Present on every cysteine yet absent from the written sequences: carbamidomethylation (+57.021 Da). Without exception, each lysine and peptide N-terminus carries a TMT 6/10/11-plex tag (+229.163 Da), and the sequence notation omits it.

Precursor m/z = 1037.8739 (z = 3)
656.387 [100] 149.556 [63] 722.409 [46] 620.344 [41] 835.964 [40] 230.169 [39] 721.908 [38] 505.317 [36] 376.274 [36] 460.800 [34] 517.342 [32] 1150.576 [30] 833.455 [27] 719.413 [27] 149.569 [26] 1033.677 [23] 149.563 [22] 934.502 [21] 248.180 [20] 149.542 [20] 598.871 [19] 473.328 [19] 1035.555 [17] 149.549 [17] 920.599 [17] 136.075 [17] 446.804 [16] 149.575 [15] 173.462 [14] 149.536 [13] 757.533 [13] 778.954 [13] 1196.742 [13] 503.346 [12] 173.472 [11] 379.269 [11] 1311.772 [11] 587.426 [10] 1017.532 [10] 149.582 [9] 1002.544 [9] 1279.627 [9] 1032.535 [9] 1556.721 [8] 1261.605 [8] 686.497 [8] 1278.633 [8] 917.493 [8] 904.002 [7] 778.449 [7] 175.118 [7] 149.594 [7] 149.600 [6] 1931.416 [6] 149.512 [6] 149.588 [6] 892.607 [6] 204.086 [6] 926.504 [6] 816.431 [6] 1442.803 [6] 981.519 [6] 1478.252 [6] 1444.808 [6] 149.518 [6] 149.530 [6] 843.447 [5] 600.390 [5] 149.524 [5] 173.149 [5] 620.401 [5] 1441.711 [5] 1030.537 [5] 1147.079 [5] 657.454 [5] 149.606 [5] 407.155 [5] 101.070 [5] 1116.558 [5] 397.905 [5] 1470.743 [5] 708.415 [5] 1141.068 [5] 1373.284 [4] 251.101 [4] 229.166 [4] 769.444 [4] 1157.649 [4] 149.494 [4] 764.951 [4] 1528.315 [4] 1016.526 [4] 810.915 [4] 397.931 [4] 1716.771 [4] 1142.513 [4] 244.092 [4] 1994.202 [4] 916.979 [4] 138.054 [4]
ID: KVAYLYDMIDYQDTTNVDEK 99%
Mods: only the fixed ones
Chemical formula: C131[13C]12H222N27[15N]3O44S
Theoretical neutral mass: 3110.6091 Da
Precursor mass error: -2.9 ppm
Cleavages seen: 19 of 19
From protein: Putative mitochondrial peroxiredoxin prx1 protein (CTHT_0047710, G0SAT5)
Residues: 110-129
Neutral mass: 3110.600 Da
Labelled peaks: 101.07 imm. Q, 136.08 imm. Y, 230.17 intact tag, 244.09 internal QD, 376.27 y1, 379.27 b3^2, 407.16 internal DYQ, 460.80 b4^2, 505.32 y2, 517.34 b5^2, 587.43 b1, 598.87 b6^2, 620.34 y3, 656.39 b7^2, 686.50 b2, 719.41 y4, 721.91 b8^2, 722.41 b8^2 M+1, 757.53 b3, 769.44 b9-H2O^2, 778.45 b9^2, 778.95 b9^2 M+1, 816.43 y5-NH3, 833.46 y5, 835.96 b10^2, 917.49 b11^2, 920.60 b4, 934.50 y6, 981.52 b12^2, 1017.53 y7-H2O, 1033.68 b5, 1035.56 y7, 1150.58 y8, 1196.74 b6, 1261.61 y9-NH3, 1278.63 y9, 1279.63 y9 M+1, 1311.77 b7, 1442.80 b8, 1556.72 y11

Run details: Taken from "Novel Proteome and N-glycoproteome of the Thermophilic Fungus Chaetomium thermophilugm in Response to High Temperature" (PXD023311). The sample was taken from Thermochaetoides thermophila. Recorded for this sample: strain: CGMCC 3.17990; material: mycelium; medium: CCM medium; time: 3 days growth; temperature: 30, 50 and 55 °C mixed in one TMT set; fraction: 14. Cleaved with trypsin. For these measurements the instrument was Q Exactive Plus and fragmentation was done by HCD.